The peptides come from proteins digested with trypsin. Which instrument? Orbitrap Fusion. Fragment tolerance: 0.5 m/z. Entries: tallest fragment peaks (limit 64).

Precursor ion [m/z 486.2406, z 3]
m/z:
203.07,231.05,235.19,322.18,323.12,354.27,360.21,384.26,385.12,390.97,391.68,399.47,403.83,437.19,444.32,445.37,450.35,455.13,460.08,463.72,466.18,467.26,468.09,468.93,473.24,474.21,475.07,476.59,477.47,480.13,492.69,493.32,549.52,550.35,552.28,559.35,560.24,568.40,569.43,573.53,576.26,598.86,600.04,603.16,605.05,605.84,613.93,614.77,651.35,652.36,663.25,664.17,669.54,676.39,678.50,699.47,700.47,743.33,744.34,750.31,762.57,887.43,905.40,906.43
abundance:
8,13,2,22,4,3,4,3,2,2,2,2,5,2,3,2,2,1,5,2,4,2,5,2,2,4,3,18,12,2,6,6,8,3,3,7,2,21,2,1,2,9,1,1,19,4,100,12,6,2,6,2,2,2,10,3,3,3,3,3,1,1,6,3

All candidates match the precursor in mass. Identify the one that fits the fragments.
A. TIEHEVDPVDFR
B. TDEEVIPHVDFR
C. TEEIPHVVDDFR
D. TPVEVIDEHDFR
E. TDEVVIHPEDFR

TEEIPHVVDDFR, candidate C. Number of matched b and y ions: 4 for A, 5 for B, 18 for C, 5 for D and 6 for E.

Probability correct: 99%
Fragment annotation: 203.07 (a2); 231.05 (b2); 322.18 (y2); 354.27 (b6²⁺); 360.21 (b3); 492.69 (y8²⁺); 549.52 (y9²⁺); 568.40 (b10²⁺); 605.05 (y10-H2O²⁺); 613.93 (y10²⁺); 651.35 (y5); 652.36 (y5 isotope); 678.50 (y11²⁺); 750.31 (y6); 905.40 (b8); 906.43 (b8 isotope)